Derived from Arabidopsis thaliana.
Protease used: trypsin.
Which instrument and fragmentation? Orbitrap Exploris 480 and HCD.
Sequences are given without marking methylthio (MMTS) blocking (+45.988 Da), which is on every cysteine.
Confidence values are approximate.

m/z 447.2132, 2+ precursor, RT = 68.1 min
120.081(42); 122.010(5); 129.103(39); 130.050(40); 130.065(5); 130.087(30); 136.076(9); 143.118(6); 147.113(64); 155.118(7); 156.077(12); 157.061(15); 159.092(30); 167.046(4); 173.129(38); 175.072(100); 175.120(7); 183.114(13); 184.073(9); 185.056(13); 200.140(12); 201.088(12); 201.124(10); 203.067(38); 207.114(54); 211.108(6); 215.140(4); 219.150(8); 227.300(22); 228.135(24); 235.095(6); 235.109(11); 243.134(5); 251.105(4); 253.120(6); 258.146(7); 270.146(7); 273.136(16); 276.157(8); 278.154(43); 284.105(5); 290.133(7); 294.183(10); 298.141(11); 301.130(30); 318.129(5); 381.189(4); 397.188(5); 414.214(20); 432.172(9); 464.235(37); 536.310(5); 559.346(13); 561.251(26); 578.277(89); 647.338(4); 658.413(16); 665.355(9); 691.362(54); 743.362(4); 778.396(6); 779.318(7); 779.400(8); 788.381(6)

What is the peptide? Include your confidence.
DSLNWMK (confidence 99%)

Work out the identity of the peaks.
147.113 is y_1+ +K, 278.154 is y_2+ +M, 464.235 is y_3+ +W, 578.277 is y_4+ +N, 691.362 is y_5+ +L, 778.396 is y_6+ +S, 203.067 is b_2+ +DS, 129.103 is y_1-H2O+, 130.087 is y_1-NH3+, 561.251 is y_4-NH3+, 381.189 is y_6-NH3++, 185.056 is b_2-H2O+, 298.141 is b_3-H2O+, 175.072 is a_2+, 173.129 is internal SL-CO, 183.114 is internal SL-H2O, 200.140 is internal LN-CO, 201.124 is internal SL, 228.135 is internal LN, 273.136 is internal NW-CO, 290.133 is internal WM-CO, 301.130 is internal NW, 318.129 is internal WM, 414.214 is internal LNW, 432.172 is internal NWM, 159.092 is immonium W

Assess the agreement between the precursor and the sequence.
We calculate m/z 447.2129, so the error is +0.6 ppm.